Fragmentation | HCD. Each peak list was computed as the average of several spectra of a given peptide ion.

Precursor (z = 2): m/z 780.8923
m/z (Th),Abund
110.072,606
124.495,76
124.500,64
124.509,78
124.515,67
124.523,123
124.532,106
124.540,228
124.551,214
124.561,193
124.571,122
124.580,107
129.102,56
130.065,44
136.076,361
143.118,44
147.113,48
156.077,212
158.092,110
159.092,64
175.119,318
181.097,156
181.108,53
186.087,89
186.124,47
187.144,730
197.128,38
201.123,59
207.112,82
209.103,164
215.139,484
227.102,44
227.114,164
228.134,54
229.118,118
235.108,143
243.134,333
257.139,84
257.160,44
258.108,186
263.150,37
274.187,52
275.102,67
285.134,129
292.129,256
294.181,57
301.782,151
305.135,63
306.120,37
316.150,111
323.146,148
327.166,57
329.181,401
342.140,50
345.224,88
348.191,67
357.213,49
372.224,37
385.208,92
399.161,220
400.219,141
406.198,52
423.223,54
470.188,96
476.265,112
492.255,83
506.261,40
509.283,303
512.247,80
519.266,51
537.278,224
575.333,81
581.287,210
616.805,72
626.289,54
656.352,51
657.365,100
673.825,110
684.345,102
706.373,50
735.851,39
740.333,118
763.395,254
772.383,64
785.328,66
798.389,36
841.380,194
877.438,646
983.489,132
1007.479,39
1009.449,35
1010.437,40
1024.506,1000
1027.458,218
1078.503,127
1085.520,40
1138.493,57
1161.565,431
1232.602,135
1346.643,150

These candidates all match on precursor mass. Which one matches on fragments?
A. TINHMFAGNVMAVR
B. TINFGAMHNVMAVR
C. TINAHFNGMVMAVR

Option C.

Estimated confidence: 0.99
What each peak is: 175.119 [y1] | 274.187 [y2] | 345.224 [y3] | 476.265 [y4] | 575.333 [y5] | 706.373 [y6] | 763.395 [y7] | 877.438 [y8] | 1024.506 [y9] | 1161.565 [y10] | 581.287 [y10^2] | 1232.602 [y11] | 616.805 [y11^2] | 1346.643 [y12] | 673.825 [y12^2] | 215.139 [b2] | 329.181 [b3] | 400.219 [b4] | 537.278 [b5] | 684.345 [b6] | 798.389 [b7] | 1085.520 [b10] | 158.092 [y1-NH3] | 257.160 [y2-NH3] | 1007.479 [y9-NH3] | 197.128 [b2-H2O] | 519.266 [b5-H2O] | 187.144 [a2] | 372.224 [a4] | 509.283 [a5] | 656.352 [a6] | 772.383 [prec-NH3^2] | 181.108 [int AH-CO] | 186.087 [int NA] | 209.103 [int AH] | 228.134 [int IN] | 257.139 [int HF-CO] | 285.134 [int HF] | 323.146 [int NAH] | 110.072 [imm(H)]